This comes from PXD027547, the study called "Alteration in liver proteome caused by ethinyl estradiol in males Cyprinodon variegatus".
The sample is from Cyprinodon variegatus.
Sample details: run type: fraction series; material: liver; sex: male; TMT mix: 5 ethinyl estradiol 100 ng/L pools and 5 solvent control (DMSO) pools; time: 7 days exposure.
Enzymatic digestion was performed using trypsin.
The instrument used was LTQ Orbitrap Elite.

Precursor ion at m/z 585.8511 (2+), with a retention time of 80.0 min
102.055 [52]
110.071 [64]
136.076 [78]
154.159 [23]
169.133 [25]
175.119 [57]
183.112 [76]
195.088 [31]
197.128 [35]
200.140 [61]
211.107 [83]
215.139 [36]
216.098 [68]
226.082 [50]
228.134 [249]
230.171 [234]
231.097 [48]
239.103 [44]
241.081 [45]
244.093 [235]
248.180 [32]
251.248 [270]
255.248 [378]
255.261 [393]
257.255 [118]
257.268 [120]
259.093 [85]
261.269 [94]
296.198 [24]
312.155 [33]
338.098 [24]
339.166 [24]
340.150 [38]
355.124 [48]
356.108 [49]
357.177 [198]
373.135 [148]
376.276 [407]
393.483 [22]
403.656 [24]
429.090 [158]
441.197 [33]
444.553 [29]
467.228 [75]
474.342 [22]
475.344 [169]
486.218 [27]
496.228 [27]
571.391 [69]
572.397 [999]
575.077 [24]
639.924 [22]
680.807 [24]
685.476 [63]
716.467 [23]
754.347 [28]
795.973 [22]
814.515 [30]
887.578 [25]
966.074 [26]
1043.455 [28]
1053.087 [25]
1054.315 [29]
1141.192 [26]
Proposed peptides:
  INEEIPVK[TMT6plex] (confidence 0.99)
Molecular formula: C50[13C]4H92N11[15N]O16
Calculated mass: 1169.6859 Da
Mass error: +1.5 ppm
Matched intensity: 46%
Residues whose order the peaks leave open: I1-N2
Ions assigned: immonium E = 102.06, a(2) = 200.14, b(2)-NH3 = 211.11, b(2) = 228.13, cleaved tag = 230.17, b(3)-H2O = 339.17, b(3)-NH3 = 340.15, int(NEE-H2O) = 355.12, b(3) = 357.18, int(NEE) = 373.14, y(1) = 376.28, y(2) = 475.34, b(4) = 486.22, y(3) = 572.40, y(4) = 685.48